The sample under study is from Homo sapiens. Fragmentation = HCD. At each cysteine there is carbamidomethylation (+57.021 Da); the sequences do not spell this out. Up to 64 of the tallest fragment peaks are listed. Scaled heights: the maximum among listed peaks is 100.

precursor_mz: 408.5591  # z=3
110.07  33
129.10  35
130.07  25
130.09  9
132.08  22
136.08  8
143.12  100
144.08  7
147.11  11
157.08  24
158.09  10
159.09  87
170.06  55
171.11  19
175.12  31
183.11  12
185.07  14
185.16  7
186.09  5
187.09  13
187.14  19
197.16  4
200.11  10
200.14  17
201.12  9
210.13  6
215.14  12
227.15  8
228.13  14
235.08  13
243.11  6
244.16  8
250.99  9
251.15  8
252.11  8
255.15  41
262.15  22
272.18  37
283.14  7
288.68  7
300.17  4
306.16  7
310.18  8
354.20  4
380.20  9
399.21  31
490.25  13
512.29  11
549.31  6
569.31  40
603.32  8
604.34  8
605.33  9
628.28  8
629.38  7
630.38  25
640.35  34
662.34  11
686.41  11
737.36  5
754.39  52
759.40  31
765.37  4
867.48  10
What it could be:
* AVWLNAGIHSR | 99%
Modifications: none
Formula: C55H86N18O14
Theoretical neutral mass: 1222.6571 Da
Bond coverage: 9 of 10
From protein: Carboxypeptidase A4 (CPA4, Q9UI42)
Protein positions: 173-183
Organism: Homo sapiens
Stretches of unproven order: A1-V2
Fragment matches:
* 110.07 = imm(H)
* 143.12 = a2
* 158.09 = y1-17
* 159.09 = imm(W)
* 171.11 = b2
* 175.12 = y1
* 186.09 = int(NA)
* 200.11 = y3^2
* 228.13 = int(LN)
* 243.11 = int(NAG)
* 251.15 = int(IH)
* 262.15 = y2
* 272.18 = int(WL-28)
* 300.17 = int(WL)
* 399.21 = y3
* 512.29 = y4
* 569.31 = y5
* 640.35 = y6
* 754.39 = y7
* 867.48 = y8